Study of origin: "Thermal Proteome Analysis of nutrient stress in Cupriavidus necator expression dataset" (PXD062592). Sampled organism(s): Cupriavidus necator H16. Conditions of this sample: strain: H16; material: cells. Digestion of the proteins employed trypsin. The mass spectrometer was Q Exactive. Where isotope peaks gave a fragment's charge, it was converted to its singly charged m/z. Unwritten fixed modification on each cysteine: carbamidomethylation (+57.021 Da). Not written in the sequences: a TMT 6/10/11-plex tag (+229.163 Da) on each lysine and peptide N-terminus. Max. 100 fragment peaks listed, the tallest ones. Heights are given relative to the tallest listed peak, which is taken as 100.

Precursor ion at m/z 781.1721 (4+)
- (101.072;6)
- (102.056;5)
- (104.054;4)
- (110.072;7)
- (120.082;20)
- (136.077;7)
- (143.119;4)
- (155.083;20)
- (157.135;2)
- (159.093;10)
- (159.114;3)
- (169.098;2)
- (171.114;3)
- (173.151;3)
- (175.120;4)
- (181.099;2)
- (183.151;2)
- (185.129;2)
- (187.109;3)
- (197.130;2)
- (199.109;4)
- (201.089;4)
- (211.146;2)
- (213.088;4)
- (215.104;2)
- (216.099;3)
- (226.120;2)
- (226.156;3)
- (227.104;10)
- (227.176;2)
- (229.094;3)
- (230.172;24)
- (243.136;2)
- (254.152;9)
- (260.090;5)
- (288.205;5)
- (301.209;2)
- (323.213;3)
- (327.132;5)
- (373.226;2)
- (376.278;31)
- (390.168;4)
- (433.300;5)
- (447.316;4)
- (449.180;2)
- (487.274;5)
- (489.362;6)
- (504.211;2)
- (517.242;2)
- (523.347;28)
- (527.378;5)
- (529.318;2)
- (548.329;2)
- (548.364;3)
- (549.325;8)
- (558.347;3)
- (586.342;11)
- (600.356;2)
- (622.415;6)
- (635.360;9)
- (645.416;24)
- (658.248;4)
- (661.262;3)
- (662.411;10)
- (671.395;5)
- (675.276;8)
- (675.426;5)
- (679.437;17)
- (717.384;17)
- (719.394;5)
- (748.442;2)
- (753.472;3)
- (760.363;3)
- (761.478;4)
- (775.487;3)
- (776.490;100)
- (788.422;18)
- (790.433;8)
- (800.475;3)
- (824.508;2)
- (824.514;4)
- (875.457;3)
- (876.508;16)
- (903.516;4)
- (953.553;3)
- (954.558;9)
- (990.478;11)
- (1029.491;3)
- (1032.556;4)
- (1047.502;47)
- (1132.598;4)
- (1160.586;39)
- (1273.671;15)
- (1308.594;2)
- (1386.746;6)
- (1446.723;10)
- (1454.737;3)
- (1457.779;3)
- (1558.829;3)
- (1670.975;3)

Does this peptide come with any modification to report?
No, none to report.

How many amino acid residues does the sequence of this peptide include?
Residues: 25.

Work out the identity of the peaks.
* 776.490 = y5
* 1047.502 = b8
* 1160.586 = b9
* 376.278 = y1
* 523.347 = y2
* 230.172 = intact tag
* 155.083 = internal PG
* 120.082 = imm F
* 788.422 = b5
* 679.437 = y4
* 717.384 = b4
* 1273.671 = b10
* 586.342 = b3
* 990.478 = b7
* 227.104 = internal PE
* 662.411 = y4-NH3
* 254.152 = internal PGV
* 675.276 = internal PEYNNG
* 136.077 = imm Y
* 622.415 = y3
* 101.072 = imm Q
* 1386.746 = b11
* 487.274 = b2
* 102.056 = imm E
* 260.090 = internal SDG
* 199.109 = internal TP
* 143.119 = internal GL-CO
* 104.054 = imm M
* 1132.598 = a9
* 390.168 = internal PEY
* 558.347 = a3
* 1029.491 = b8-H2O
* 875.457 = b6
* 229.094 = internal NN
* 171.114 = internal GL
* 1558.829 = b13
* 211.146 = internal IP
* 183.151 = internal IP-CO
* 227.176 = internal LI
* 504.211 = internal PEYN
* 185.129 = internal LA
* 157.135 = internal LA-CO
* 449.180 = internal YNNG
* 181.099 = internal TP-H2O

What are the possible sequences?
EQVMASDGLILATPEYNNGIPGVFK - confident, 99%

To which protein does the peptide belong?
NAD(P)H-dependent oxidoreductase (H16_A1676, Q0KB16), residues 64 to 88.